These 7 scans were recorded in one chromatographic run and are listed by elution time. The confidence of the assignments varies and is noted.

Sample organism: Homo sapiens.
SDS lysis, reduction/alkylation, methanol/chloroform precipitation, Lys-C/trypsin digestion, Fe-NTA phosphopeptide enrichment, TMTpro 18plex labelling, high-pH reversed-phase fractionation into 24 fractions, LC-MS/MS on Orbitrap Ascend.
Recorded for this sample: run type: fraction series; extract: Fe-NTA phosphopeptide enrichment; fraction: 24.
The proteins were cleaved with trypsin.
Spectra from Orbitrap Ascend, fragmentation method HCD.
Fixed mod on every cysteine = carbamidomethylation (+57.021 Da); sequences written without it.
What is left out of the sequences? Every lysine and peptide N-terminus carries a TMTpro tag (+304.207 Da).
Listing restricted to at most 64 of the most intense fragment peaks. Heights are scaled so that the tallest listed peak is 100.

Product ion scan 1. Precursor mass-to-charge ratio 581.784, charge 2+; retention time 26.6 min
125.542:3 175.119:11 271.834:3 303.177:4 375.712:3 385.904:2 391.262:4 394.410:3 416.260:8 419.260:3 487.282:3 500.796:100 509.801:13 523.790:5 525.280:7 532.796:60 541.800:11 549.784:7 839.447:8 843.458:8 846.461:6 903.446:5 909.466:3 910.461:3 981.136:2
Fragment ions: y1 (175.119), y3 (303.177), y4 (416.260), b1 (419.260), a1 (391.262), prec-98^2 (532.796), prec-64^2 (549.784)
Best candidate: NM[+15.9949]T[+79.9663]LAGR
P(correct): 65%
Runners-up: something unlisted 35%

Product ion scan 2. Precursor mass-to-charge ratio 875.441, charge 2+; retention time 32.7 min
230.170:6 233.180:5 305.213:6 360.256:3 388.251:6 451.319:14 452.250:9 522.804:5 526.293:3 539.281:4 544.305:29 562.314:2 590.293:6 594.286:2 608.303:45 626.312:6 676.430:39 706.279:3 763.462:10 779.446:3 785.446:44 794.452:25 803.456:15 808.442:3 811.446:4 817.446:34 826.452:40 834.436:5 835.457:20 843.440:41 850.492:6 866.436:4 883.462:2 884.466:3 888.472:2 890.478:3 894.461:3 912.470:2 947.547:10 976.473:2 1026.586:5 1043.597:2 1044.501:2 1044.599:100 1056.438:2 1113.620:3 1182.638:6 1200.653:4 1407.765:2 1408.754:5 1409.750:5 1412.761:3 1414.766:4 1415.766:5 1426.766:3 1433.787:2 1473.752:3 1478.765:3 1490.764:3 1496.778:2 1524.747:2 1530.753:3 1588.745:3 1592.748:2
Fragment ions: y1 (451.319), y3 (676.430), y4 (763.462), y5 (850.492), y6 (947.547), y7 (1044.599), y7^2 (522.804), b1 (452.250), b2 (539.281), b3 (706.279), y7-18 (1026.586), y8-98 (1113.620), y9-98 (1200.653), b3-98 (608.303), b7-98 (976.473), b7-18 (1056.438), prec-98^2 (826.452), prec-64^2 (843.440), prec-18^2 (866.436), PPSSPQ internal (594.286), whole tag (305.213)
Best candidate: M[+15.9949]SS[+79.9663]PPSSPQK
P(correct): 99%
Modifications: oxidation on M1 and phosphorylation on S3
Bonds covered: 8 of 9
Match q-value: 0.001
Taxon: Homo sapiens

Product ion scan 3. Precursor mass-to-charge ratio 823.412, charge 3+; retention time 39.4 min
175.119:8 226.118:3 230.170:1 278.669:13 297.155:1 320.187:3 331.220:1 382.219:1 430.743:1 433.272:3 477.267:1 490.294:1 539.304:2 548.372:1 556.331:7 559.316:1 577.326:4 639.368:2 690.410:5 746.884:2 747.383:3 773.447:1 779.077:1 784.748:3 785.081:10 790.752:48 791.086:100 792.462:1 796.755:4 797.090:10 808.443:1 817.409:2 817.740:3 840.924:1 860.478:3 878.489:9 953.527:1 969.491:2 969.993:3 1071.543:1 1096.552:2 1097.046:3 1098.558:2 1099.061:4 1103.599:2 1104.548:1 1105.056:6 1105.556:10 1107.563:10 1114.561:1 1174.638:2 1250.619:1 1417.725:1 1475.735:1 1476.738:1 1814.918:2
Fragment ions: y1 (175.119), y2 (331.220), y4 (556.331), y4^2 (278.669), b1 (433.272), b2 (490.294), b3 (577.326), b4 (690.410), b6 (878.489), b8 (1103.599), b9 (1174.638), b11 (1417.725), y4-17 (539.304), y5-98 (639.368), y5-98^2 (320.187), y8-98 (953.527), y8-98^2 (477.267), y13-98^2 (746.884), y15-98^2 (840.924), y18-98^2 (969.491), b3-18 (559.316), b5-18 (773.447), b6-18 (860.478), b15-98 (1814.918), prec-98^3 (790.752), prec-18^3 (817.409), prec-17^3 (817.740), PQ internal (226.118), PQA internal (297.155), PQR internal (382.219), y13-98^2+i (747.383), prec-98^3+i (791.086), y18-98^2+i (969.993)
Best candidate: QGSITSPQANEQSVT[+79.9663]PQRR
P(correct): 98%
Modifications: phosphorylation on T15
Bonds covered: 11 of 18
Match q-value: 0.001
Taxon: Homo sapiens

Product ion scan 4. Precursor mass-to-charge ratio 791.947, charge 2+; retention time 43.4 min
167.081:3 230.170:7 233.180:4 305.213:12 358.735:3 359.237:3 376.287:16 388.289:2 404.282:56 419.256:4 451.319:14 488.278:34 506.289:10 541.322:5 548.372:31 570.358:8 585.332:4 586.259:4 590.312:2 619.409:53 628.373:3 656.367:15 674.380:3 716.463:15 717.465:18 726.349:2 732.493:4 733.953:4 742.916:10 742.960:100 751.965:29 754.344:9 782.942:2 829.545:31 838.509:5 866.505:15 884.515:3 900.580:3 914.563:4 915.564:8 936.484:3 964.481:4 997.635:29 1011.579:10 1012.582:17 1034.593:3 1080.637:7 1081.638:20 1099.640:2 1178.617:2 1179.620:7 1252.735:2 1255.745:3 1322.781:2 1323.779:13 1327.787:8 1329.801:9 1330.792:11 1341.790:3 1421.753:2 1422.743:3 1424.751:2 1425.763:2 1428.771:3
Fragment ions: y1 (451.319), y3 (619.409), y4 (732.493), y5 (829.545), y6 (900.580), y7 (997.635), b2 (419.256), b3 (586.259), b5 (754.344), b7 (964.481), b3-98 (488.278), b4-98 (585.332), b5-98 (656.367), b7-98 (866.505), b9-98 (1034.593), a5 (726.349), a7 (936.484), prec-98^2 (742.960), prec-18^2 (782.942), whole tag (305.213)
Best candidate: GGS[+79.9663]PAPLPAK
P(correct): 99%
Modifications: phosphorylation on S3
Bonds covered: 7 of 9
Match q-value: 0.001
Taxon: Homo sapiens

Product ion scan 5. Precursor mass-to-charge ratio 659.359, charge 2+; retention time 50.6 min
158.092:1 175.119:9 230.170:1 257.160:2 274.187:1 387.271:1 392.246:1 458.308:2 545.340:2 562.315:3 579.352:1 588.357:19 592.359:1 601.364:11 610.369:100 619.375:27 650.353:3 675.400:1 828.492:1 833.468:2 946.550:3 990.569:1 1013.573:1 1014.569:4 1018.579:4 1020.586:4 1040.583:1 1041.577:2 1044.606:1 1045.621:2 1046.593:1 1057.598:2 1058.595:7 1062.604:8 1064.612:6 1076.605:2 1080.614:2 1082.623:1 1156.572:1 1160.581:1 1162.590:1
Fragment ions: y1 (175.119), y2 (274.187), y3 (387.271), y4 (458.308), y5 (545.340), b1 (392.246), y1-17 (158.092), y2-17 (257.160), y8-98 (828.492), b3-98 (562.315), b4-98 (675.400), b6-98 (833.468), b7-98 (946.550), b8-98 (1045.621), prec-98^2 (610.369), prec-18^2 (650.353)
Best candidate: STS[+79.9663]LSALVR
P(correct): 60%
Runners-up: ST[+79.9663]SLSALVR 35%
Same sequence; the site is what is uncertain.
Taxon: Homo sapiens

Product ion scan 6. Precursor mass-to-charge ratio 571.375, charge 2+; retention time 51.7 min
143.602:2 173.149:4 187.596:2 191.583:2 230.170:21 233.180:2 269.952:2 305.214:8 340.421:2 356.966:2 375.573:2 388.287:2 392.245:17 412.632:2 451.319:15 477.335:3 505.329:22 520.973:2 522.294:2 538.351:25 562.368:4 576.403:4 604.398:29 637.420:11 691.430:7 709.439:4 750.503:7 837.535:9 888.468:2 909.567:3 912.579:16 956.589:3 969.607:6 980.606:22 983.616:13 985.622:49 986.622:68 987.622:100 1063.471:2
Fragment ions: none
Best candidate: not identified

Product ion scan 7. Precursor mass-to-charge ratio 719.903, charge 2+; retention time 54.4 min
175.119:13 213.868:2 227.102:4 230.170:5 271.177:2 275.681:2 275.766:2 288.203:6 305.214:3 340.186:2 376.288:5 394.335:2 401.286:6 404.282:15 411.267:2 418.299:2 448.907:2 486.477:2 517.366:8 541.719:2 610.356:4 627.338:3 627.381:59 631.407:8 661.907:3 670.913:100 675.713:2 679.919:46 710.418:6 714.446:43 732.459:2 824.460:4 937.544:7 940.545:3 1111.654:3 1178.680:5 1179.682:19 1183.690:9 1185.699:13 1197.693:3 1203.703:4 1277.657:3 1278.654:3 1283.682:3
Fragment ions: y1 (175.119), y2 (288.203), y3 (401.286), y5 (627.381), b1 (404.282), b2 (517.366), b3 (631.407), y2-17 (271.177), y5-17 (610.356), y6-98 (710.418), y7-98 (824.460), y8-98 (937.544), b4-98 (714.446), b6-98 (940.545), a1 (376.288), prec-98^2 (670.913), PE internal (227.102), PEI internal (340.186), whole tag (305.214)
Best candidate: VINT[+79.9663]PEILR
P(correct): 98%
Modifications: phosphorylation on T4
Bonds covered: 7 of 8
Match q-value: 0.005
Taxon: Homo sapiens